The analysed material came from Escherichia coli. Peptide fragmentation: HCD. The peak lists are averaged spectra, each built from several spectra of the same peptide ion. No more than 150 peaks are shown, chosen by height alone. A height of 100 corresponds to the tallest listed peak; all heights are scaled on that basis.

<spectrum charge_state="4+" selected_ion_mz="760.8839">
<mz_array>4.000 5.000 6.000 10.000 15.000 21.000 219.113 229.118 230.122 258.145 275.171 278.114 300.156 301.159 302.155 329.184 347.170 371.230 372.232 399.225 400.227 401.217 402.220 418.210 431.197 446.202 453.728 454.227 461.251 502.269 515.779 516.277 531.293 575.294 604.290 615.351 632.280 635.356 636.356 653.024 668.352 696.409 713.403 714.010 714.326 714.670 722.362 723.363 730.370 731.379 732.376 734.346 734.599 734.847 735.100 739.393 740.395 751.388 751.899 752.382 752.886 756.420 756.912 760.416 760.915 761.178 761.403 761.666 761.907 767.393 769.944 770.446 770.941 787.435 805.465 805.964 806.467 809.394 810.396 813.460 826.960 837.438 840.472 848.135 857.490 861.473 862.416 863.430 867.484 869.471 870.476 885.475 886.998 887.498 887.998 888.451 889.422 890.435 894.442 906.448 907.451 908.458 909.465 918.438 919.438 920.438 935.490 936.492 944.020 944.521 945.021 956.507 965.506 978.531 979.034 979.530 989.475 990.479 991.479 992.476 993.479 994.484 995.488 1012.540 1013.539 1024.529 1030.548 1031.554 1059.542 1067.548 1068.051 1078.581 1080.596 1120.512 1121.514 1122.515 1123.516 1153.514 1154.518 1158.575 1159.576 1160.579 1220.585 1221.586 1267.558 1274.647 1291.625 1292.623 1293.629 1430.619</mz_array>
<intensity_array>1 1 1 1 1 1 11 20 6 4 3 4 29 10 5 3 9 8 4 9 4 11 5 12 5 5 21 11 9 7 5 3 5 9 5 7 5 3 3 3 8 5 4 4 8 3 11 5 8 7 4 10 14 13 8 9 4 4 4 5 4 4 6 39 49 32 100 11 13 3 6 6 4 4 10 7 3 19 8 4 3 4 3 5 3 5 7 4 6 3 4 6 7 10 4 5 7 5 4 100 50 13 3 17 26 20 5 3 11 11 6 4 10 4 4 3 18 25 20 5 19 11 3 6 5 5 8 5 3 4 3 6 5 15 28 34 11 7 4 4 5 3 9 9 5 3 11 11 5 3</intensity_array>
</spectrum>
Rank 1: FAQAIHAKYPGKLLAYN[Deamidated]C[Carbamidomethyl]SPSFNWQK
ID confidence: 0.99
Mods: deamidation on N17 and carbamidomethylation on C18 | Elemental formula: C142H206N36O37S | Theoretical neutral mass: 3039.5065 Da | Protein match: Isocitrate lyase (aceA, P0A9G6) | Organism: Escherichia coli
Annotation: 219.113 b2+ | 258.145 y2-NH3+ | 275.171 y2+ | 347.170 b3+ | 418.210 b4+ | 446.202 internal-PSFN | 453.728 y7++ | 454.227 y7++ 13C | 461.251 y3+ | 515.779 b9++ | 516.277 b9++ 13C | 531.293 b5+ | 575.294 y4+ | 632.280 internal-PSFNW | 668.352 b6+ | 713.403 b13++ | 722.362 y5+ | 723.363 y5+ 13C | 739.393 b7+ | 740.395 b7+ 13C | 769.944 b14++ | 770.446 b14++ 13C | 770.941 b14++ 13C2 | 805.465 b15++ | 805.964 b15++ 13C | 806.467 b15++ 13C2 | 809.394 y6+ | 810.396 y6+ 13C | 867.484 b8+ | 886.998 b16++ | 887.498 b16++ 13C | 887.998 b16++ 13C2 | 889.422 y7-NH3+ | 890.435 y7-NH3+ 13C | 906.448 y7+ | 907.451 y7+ 13C | 908.458 y7+ 13C2 | 909.465 y7+ 13C3 | 993.479 y8+ | 994.484 y8+ 13C | 995.488 y8+ 13C2 | 1012.540 b9-H2O+ | 1013.539 b9-H2O+ 13C | 1024.529 b18++ | 1030.548 b9+ | 1031.554 b9+ 13C | 1153.514 y9+ | 1154.518 y9+ 13C